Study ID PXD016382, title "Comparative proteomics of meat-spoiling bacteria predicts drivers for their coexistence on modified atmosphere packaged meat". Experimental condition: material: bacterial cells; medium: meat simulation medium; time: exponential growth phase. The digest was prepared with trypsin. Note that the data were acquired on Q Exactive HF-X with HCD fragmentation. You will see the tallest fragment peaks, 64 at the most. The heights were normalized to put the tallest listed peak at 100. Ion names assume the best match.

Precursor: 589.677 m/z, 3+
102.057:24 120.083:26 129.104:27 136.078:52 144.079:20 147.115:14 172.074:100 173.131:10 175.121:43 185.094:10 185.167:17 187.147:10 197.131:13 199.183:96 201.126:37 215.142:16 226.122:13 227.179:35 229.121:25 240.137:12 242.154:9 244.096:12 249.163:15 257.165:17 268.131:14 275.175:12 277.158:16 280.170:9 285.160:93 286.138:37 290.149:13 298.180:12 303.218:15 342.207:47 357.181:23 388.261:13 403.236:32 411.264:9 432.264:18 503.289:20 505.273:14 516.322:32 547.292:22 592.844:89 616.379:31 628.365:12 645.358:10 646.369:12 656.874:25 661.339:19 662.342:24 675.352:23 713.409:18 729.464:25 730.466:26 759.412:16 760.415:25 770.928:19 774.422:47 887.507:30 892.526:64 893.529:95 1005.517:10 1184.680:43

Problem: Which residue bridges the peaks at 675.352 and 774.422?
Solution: The peaks are 99.070 apart, matching valine (V) with residue mass 99.068.

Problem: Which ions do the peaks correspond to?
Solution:
ion	m/z
y1	175.121
y2	303.218
y3	432.264
y4	547.292
y5	675.352
y6	774.422
y7	887.507
y10	1184.680
y10²⁺	592.844
y11²⁺	628.365
y12²⁺	656.874
y14²⁺	770.928
b2	227.179
b3	342.207
a2	199.183
internal GAP	226.122
internal LGA	242.154
internal PSI-H2O	280.170
internal PSI	298.180
internal DLGA	357.181
internal PSII	411.264
imm(E)	102.057

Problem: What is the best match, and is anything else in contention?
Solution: LLDLGAPSIIVQN[Deamidated]EKR [confident, 99%]

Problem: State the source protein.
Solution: DNA-directed RNA polymerase subunit beta' (rpoC, P77839, Brochothrix thermosphacta), residues 271 to 286.

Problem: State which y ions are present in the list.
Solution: y1, y2, y3, y4, y5, y6, y7, y10, y11, y12 and y14.